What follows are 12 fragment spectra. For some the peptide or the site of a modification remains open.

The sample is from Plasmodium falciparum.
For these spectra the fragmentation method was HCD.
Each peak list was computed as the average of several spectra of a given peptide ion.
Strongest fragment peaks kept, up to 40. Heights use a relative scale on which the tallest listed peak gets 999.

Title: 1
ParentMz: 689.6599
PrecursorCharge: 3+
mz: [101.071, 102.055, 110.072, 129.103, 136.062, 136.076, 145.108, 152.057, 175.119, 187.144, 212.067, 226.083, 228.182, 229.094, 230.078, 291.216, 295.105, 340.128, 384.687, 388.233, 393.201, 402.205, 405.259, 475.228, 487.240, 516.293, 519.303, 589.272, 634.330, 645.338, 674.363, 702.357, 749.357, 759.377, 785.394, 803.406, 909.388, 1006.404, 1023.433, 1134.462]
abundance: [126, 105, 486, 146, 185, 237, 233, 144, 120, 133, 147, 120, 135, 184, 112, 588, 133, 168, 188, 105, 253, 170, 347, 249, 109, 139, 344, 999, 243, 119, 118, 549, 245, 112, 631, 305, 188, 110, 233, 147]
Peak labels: 291.216: y1 +K[iTRAQ4plex], 405.259: y2 +N, 519.303: y3 +N, 634.330: y4 +D, 749.357: y5 +D, 909.388: y6 +C[Carbamidomethyl], 1023.433: y7 +N, 475.228: b3 +[iTRAQ4plex]-SNE, 589.272: b4 +N, 702.357: b5 +I, 803.406: b6 +T, 388.233: y2-NH3, 1006.404: y7-NH3, 1134.462: y8-NH3, 785.394: b6-H2O, 674.363: a5, 229.094: internal NN, 230.078: internal DN, 101.071: Imm-Q, 102.055: Imm-E, 145.108: tag ion
First choice: [iTRAQ4plex]-SNENITIQNC[Carbamidomethyl]DDNNK[iTRAQ4plex]
Certainty: 99%
Modifications: an iTRAQ 4-plex tag on the N-terminus, carbamidomethylation on C10 and an iTRAQ 4-plex tag on K15
Calculated mass: 2065.9578 Da
Explained intensity: 65%
Stretches of unproven order: S1-E3, I7-Q8

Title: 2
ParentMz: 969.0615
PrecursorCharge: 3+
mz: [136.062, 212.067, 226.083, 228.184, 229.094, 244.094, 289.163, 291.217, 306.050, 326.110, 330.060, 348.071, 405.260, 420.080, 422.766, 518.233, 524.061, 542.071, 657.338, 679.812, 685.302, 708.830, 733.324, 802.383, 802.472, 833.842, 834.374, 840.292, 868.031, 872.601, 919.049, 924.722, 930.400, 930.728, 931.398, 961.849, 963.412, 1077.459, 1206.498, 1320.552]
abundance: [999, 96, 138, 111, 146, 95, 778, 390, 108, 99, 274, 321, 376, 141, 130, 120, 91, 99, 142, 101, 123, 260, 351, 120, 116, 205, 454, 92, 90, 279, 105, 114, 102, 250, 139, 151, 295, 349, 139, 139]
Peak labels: 289.163: y2 +NR, 518.233: y4 +ND, 733.324: y6 +SQ, 834.374: y7 +T, 963.412: y8 +E, 1077.459: y9 +N, 1206.498: y10 +E, 1320.552: y11 +N
First choice: [iTRAQ4plex]-NSSRNNENTNET[Phospho]NENETSQNDNR
Certainty: 25%
Lower-ranked matches: [iTRAQ4plex]-NS[Phospho]SRNNENTNETNENETSQNDNR 20%; [iTRAQ4plex]-NSSRNNENT[Phospho]NETNENETSQNDNR 20%; [iTRAQ4plex]-NSS[Phospho]RNNENTNETNENETSQNDNR 20%
The peaks do not settle the modification site.

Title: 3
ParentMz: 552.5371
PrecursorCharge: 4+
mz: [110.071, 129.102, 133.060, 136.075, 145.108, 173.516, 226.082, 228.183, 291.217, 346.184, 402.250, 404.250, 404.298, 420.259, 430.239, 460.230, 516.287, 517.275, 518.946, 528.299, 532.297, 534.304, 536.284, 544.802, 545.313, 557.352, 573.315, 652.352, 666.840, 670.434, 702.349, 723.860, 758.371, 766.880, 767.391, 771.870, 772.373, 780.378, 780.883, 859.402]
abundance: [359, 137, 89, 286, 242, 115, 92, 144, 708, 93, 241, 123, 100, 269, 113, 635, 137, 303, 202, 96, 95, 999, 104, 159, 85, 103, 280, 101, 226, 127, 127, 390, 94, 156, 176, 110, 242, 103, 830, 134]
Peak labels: 291.217: y1 +K[iTRAQ4plex], 420.259: y2 +E, 534.304: y3 +N, 346.184: b2 +[iTRAQ4plex]-SN, 460.230: b3 +N, 573.315: b4 +L, 544.802: b7²⁺ +ENK[iTRAQ4plex], 666.840: b9²⁺ +ED, 723.860: b10²⁺ +N, 780.883: b11²⁺ +N, 402.250: y2-H2O, 516.287: y3-H2O, 517.275: y3-NH3, 772.373: b11-NH3²⁺, 545.313: a4, 145.108: tag ion
First choice: [iTRAQ4plex]-SNNLENK[iTRAQ4plex]EDNNINEK[iTRAQ4plex]
Certainty: 99%
Modifications: an iTRAQ 4-plex tag on the N-terminus, an iTRAQ 4-plex tag on K7 and an iTRAQ 4-plex tag on K15
Calculated mass: 2206.1191 Da
Explained intensity: 64%
From protein: Metacaspase-2 (MCA2, Q8IL84)
Residues: 759-773
Stretches of unproven order: S1-N2, E5-K7, E8-D9

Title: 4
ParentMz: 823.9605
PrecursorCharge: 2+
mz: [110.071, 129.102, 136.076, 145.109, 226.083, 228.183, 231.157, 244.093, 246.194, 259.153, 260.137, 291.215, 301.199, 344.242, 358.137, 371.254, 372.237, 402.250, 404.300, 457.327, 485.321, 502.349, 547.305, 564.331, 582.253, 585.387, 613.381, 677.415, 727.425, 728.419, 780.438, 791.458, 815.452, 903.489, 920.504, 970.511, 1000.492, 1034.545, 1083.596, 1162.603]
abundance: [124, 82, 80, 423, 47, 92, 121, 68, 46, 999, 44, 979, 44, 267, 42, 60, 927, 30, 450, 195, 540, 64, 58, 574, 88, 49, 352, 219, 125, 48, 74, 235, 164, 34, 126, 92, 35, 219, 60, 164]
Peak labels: 291.215: y1 +K[iTRAQ4plex], 404.300: y2 +I, 564.331: y3 +C[Carbamidomethyl], 677.415: y4 +L, 791.458: y5 +N, 920.504: y6 +E, 1034.545: y7 +N, 1162.603: y8 +Q, 259.153: b1 +[iTRAQ4plex]-N, 372.237: b2 +I, 485.321: b3 +I, 613.381: b4 +Q, 727.425: b5 +N, 970.511: b7 +EN, 1083.596: b8 +L, 547.305: y3-NH3, 231.157: a1, 344.242: a2, 457.327: a3, 585.387: a4, 815.452: parent-NH3²⁺, 226.083: internal NE-H2O, 244.093: internal NE, 358.137: internal NEN, 145.109: tag ion, 728.419: b5 13C
First choice: [iTRAQ4plex]-NIIQNENLC[Carbamidomethyl]IK[iTRAQ4plex]
Certainty: 99%
Modifications: an iTRAQ 4-plex tag on the N-terminus, carbamidomethylation on C9 and an iTRAQ 4-plex tag on K11
Calculated mass: 1645.9065 Da
Explained intensity: 89%
From protein: Plasmepsin V (PMV, Q8I6Z5)
Residues: 426-436
Stretches of unproven order: none

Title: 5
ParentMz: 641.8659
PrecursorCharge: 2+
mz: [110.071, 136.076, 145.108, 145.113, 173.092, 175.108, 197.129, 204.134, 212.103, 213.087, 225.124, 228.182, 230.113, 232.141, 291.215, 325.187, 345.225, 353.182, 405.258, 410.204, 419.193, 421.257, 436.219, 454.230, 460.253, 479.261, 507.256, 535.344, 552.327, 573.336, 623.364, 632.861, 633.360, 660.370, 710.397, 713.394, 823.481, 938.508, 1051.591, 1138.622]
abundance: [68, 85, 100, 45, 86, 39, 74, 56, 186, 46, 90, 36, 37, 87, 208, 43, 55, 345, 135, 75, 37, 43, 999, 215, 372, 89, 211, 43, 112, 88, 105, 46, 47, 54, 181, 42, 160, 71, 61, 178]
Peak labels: 291.215: y1 +K[iTRAQ4plex], 405.258: y2 +N, 552.327: y3 +F, 623.364: y4 +A, 710.397: y5 +S, 823.481: y6 +L, 938.508: y7 +D, 1051.591: y8 +L, 232.141: b1 +[iTRAQ4plex]-S, 345.225: b2 +L, 460.253: b3 +D, 573.336: b4 +L, 660.370: b5 +S, 713.394: b6-H2O, 632.861: parent-H2O²⁺, 633.360: parent-NH3²⁺, 145.108: tag ion
First choice: [iTRAQ4plex]-SLDLSAFNK[iTRAQ4plex]
Certainty: 99%
Modifications: an iTRAQ 4-plex tag on the N-terminus and an iTRAQ 4-plex tag on K9
Calculated mass: 1281.7172 Da
Explained intensity: 38%
Stretches of unproven order: none

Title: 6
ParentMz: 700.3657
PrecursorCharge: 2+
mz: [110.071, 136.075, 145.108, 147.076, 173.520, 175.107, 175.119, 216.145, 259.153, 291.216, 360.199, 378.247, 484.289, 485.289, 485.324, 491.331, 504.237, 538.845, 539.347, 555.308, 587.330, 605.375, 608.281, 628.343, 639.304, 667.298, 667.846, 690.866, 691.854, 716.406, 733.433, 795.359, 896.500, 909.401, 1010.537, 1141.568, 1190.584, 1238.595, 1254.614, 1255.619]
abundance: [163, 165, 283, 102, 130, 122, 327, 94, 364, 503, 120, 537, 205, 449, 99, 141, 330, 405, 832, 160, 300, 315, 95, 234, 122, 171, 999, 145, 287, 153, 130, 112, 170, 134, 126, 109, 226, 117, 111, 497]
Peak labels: 291.216: y1 +K[iTRAQ4plex], 378.247: y2 +S, 491.331: y3 +I, 605.375: y4 +N, 733.433: y5 +Q, 896.500: y6 +Y, 1010.537: y7 +N, 259.153: b1 +[iTRAQ4plex]-N, 504.237: b3 +MN, 667.298: b4 +Y, 795.359: b5 +Q, 909.401: b6 +N, 716.406: y5-NH3, 639.304: a4, 691.854: parent-NH3²⁺, 136.075: Imm-Y, 145.108: tag ion
First choice: [iTRAQ4plex]-NMNYQNISK[iTRAQ4plex]
Certainty: 99%
Modifications: an iTRAQ 4-plex tag on the N-terminus and an iTRAQ 4-plex tag on K9
Calculated mass: 1398.7169 Da
Explained intensity: 40%
Stretches of unproven order: none

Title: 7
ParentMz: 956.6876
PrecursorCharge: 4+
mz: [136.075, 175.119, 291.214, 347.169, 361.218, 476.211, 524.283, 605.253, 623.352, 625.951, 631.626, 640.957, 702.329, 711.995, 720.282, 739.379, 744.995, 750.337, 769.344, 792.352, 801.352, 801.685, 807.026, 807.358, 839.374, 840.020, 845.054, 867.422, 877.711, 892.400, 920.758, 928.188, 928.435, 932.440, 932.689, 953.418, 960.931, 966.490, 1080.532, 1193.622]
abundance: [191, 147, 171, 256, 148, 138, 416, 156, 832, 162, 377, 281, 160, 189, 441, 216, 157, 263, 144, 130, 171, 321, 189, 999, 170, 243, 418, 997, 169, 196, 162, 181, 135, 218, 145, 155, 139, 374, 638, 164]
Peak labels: 175.119: y1 +R, 361.218: y3 +SV, 524.283: y4 +Y, 623.352: y5 +V, 867.422: y7 +ED, 966.490: y8 +V, 1080.532: y9 +N, 1193.622: y10 +L, 739.379: y13²⁺ +GNL, 347.169: b2 +[iTRAQ4plex]-SD, 476.211: b3 +E, 605.253: b4 +E, 720.282: b5 +D, 840.020: b19³⁺, 877.711: b20³⁺ +L, 953.418: b22³⁺ +LN, 702.329: b10-H3PO4²⁺, 892.400: b13-H3PO4²⁺, 960.931: b14-H3PO4²⁺, 136.075: Imm-Y
First choice: [iTRAQ4plex]-SDEEDNES[Phospho]VK[iTRAQ4plex]HENHVNDGNLLNVEDVYSVR
Certainty: 99%
Modifications: an iTRAQ 4-plex tag on the N-terminus, phosphorylation on S8 and an iTRAQ 4-plex tag on K10
Calculated mass: 3822.7214 Da
Explained intensity: 55%
Stretches of unproven order: S1-D2, N6-D17, G18-N19, E24-D25, S28-V29

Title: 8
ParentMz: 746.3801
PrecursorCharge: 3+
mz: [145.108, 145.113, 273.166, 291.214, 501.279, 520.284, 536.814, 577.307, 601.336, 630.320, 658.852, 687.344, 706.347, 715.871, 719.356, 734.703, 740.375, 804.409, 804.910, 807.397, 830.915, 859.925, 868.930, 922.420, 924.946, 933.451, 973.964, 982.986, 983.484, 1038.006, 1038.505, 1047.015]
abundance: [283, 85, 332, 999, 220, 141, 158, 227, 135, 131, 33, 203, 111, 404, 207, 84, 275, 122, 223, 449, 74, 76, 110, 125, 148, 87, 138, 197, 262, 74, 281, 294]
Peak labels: 291.214: y1 +K[iTRAQ4plex], 520.284: y3 +ND, 577.307: y4 +G, 706.347: y5 +E, 807.397: y6 +T, 922.420: y7 +D, 719.356: y10²⁺ +K[iTRAQ4plex]EN, 804.409: y12²⁺ +GI, 868.930: y13²⁺ +E, 933.451: y14²⁺ +E, 982.986: y15²⁺ +V, 273.166: b1 +[iTRAQ4plex]-Q, 501.279: b3 +VE, 630.320: b4 +E, 687.344: b5 +G, 536.814: b7²⁺ +IK[iTRAQ4plex], 601.336: b8²⁺ +E, 715.871: b10²⁺ +ND, 830.915: b12²⁺ +TE, 973.964: b15²⁺ +GND, 859.925: y13-H2O²⁺, 924.946: y14-NH3²⁺, 740.375: parent-H2O³⁺, 145.108: tag ion, 804.910: y12²⁺ 13C, 983.484: y15²⁺ 13C
First choice: [iTRAQ4plex]-QVEEGIK[iTRAQ4plex]ENDTEGNDK[iTRAQ4plex]
Certainty: 99%
Modifications: an iTRAQ 4-plex tag on the N-terminus, an iTRAQ 4-plex tag on K7 and an iTRAQ 4-plex tag on K16
Calculated mass: 2236.1185 Da
Explained intensity: 87%
Stretches of unproven order: N14-D15

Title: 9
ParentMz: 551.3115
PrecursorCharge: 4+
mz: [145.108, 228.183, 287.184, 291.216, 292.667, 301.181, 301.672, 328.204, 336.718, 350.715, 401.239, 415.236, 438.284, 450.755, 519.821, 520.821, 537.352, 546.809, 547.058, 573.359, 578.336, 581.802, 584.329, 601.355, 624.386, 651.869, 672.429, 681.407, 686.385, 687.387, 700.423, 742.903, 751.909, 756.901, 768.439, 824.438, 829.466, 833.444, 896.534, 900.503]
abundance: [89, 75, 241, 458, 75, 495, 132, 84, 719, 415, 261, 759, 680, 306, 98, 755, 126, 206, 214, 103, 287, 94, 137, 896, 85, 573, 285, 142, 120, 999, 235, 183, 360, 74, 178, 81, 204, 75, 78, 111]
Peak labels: 291.216: y1 +K[iTRAQ4plex], 438.284: y2 +F, 537.352: y3 +V, 624.386: y4 +S, 681.407: y5 +G, 768.439: y6 +S, 520.821: y7²⁺ +K[iTRAQ4plex], 578.336: y8²⁺ +D, 651.869: y9²⁺ +F, 687.387: y10²⁺ +A, 751.909: y11²⁺ +E, 601.355: b4, 301.181: b4²⁺, 700.423: b5 +V, 350.715: b5²⁺, 829.466: b6 +E, 415.236: b6²⁺, 900.503: b7 +A, 450.755: b7²⁺, 581.802: b9²⁺ +FD, 833.444: b13²⁺, 742.903: y11-H2O²⁺, 584.329: b4-NH3, 292.667: b4-NH3²⁺, 824.438: b13-H2O²⁺, 573.359: a4, 672.429: a5, 546.809: parent-H2O⁴⁺, 547.058: parent-NH3⁴⁺, 145.108: tag ion
First choice: [iTRAQ4plex]-RVSNVEAFDK[iTRAQ4plex]SGSVFK[iTRAQ4plex]
Certainty: 99%
Modifications: an iTRAQ 4-plex tag on the N-terminus, an iTRAQ 4-plex tag on K10 and an iTRAQ 4-plex tag on K16
Calculated mass: 2201.2170 Da
Explained intensity: 84%
From protein: Myosin-A (MyoA, Q8IDR3)
Residues: 17-32
Stretches of unproven order: R1-N4

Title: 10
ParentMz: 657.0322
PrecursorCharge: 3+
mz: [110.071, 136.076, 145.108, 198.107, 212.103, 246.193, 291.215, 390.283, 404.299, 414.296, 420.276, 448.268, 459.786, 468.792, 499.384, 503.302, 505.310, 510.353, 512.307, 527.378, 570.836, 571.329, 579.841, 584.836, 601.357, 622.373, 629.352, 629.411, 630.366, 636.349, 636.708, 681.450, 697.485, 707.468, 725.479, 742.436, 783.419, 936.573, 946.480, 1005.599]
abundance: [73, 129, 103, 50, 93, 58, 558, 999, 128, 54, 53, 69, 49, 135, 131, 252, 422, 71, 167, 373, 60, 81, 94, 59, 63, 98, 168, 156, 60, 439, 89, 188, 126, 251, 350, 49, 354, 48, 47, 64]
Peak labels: 291.215: y1 +K[iTRAQ4plex], 390.283: y2 +V, 505.310: y3 +D, 636.349: y4 +M, 783.419: y5 +F, 946.480: y6 +Y, 414.296: b2 +[iTRAQ4plex]-RL, 527.378: b3 +I, 725.479: b5 +PT, 936.573: b7 +PN, 468.792: b7²⁺, 512.307: b8²⁺ +S, 510.353: b3-NH3, 707.468: b5-H2O, 459.786: b7-H2O²⁺, 1005.599: b8-H2O, 503.302: b8-H2O²⁺, 584.836: b9-H2O²⁺, 499.384: a3, 697.485: a5, 212.103: internal PN, 136.076: Imm-Y, 145.108: tag ion
First choice: [iTRAQ4plex]-RLIPTPNSYFMDVK[iTRAQ4plex]
Certainty: 99%
Modifications: an iTRAQ 4-plex tag on the N-terminus and an iTRAQ 4-plex tag on K14
Calculated mass: 1968.0746 Da
Explained intensity: 77%
Stretches of unproven order: R1-L2, P4-T5, P6-N7

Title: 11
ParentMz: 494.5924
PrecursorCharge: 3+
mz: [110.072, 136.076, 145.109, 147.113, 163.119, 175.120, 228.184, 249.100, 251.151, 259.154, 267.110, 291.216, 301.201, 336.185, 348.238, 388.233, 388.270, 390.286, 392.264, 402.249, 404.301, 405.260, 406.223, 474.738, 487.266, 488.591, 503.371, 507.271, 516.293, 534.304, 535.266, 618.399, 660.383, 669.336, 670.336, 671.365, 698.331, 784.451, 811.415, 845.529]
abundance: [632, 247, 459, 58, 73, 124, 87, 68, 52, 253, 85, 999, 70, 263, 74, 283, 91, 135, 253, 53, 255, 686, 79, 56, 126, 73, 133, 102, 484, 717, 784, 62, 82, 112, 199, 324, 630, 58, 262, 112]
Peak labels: 291.216: y1 +K[iTRAQ4plex], 405.260: y2 +N, 534.304: y3 +E, 671.365: y4 +H, 336.185: y4²⁺, 784.451: y5 +L, 259.154: b1 +[iTRAQ4plex]-N, 406.223: b2 +F, 535.266: b3 +E, 698.331: b4 +Y, 811.415: b5 +L, 474.738: b6²⁺ +H, 388.233: y2-NH3, 516.293: y3-H2O, 507.271: a3, 670.336: a4, 488.591: parent-H2O³⁺, 249.100: internal HE-H2O, 251.151: internal LH, 267.110: internal HE, 110.072: Imm-H, 136.076: Imm-Y, 145.109: tag ion
First choice: [iTRAQ4plex]-NFEYLHENK[iTRAQ4plex]
Certainty: 99%
Modifications: an iTRAQ 4-plex tag on the N-terminus and an iTRAQ 4-plex tag on K9
Calculated mass: 1480.7554 Da
Explained intensity: 80%
Stretches of unproven order: none

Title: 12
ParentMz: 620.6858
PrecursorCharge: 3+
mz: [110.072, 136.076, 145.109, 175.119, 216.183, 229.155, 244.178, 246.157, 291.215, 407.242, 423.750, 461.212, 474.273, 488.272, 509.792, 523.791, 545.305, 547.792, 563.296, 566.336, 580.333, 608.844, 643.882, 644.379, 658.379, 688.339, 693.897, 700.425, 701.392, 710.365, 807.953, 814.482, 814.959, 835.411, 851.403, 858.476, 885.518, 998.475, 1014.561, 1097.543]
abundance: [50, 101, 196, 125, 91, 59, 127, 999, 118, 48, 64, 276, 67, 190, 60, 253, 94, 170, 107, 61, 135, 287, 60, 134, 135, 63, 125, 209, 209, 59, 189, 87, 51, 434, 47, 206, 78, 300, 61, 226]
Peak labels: 175.119: y1 +R, 246.157: y2 +A, 474.273: y4 +LD, 545.305: y5 +A, 644.379: y6 +V, 701.392: y7 +G, 814.482: y8 +L, 885.518: y9 +A, 1014.561: y10 +E, 643.882: y11²⁺ +K[iTRAQ4plex], 700.425: y12²⁺ +I, 814.959: y14²⁺ +ND, 461.212: b3 +[iTRAQ4plex]-SND, 423.750: b5²⁺ +IK[iTRAQ4plex], 488.272: b6²⁺ +E, 523.791: b7²⁺ +A, 580.333: b8²⁺ +L, 608.844: b9²⁺ +G, 658.379: b10²⁺ +V, 693.897: b11²⁺ +A, 807.953: b13²⁺ +LD, 145.109: tag ion
First choice: [iTRAQ4plex]-SNDIK[iTRAQ4plex]EALGVALDAR
Certainty: 99%
Modifications: an iTRAQ 4-plex tag on the N-terminus and an iTRAQ 4-plex tag on K5
Calculated mass: 1859.0356 Da
Explained intensity: 63%
Stretches of unproven order: N2-D3, L12-D13